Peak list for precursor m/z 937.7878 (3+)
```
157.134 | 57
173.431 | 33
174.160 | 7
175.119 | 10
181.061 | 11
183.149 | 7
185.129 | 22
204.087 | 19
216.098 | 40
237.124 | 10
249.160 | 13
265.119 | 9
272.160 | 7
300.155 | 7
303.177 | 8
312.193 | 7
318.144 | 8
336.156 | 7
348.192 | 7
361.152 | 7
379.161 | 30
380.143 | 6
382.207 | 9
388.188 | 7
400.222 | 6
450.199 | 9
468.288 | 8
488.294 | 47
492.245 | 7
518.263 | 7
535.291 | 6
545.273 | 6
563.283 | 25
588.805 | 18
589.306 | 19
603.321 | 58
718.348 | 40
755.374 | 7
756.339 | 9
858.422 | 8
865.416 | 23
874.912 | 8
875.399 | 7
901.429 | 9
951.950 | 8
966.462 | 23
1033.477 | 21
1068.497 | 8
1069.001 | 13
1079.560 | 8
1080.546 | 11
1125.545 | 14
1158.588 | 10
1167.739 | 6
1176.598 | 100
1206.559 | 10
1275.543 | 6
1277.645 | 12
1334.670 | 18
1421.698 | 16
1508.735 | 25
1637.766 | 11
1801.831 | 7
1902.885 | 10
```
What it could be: {"AISQYIAYTYESSGTPLTFN[+0.9840]DGKQR": 0.99}
PTMs: deamidation on N20; Monoisotopic mass: 2810.3399 Da; Explained intensity: 73%; Cleavages seen: 18 of 24; Protein's organism: Beta vulgaris
Peak assignments: 1176.598: y10; 603.321: y5; 157.134: a2; 488.294: y4; 216.098: internal SQ; 718.348: y6; 379.161: internal SQY; 1508.735: y14; 563.283: b5; 966.462: y8; 865.416: y7; 185.129: b2; 589.306: y10 2+ 13C; 1334.670: y12; 588.805: y10 2+; 1421.698: y13; 1069.001: y19 2+ 13C; 1277.645: y11; 1637.766: y15; 237.124: internal YT-CO; 1158.588: y10-H2O; 175.119: y1; 265.119: internal YT; 382.207: b4-H2O; 303.177: y2; 1068.497: y19 2+; 318.144: internal AYT-H2O; 348.192: internal YIA; 361.152: internal SQY-H2O; 492.245: internal ISQY; 336.156: internal AYT; 272.160: b3; 312.193: internal TPL; 400.222: b4; 535.291: a5; 380.143: internal YES; 545.273: b5-H2O

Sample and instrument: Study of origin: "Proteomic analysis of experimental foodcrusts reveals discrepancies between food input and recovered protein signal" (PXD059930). Enzyme: trypsin. MS2 spectra: HCD, acquired on Orbitrap Fusion.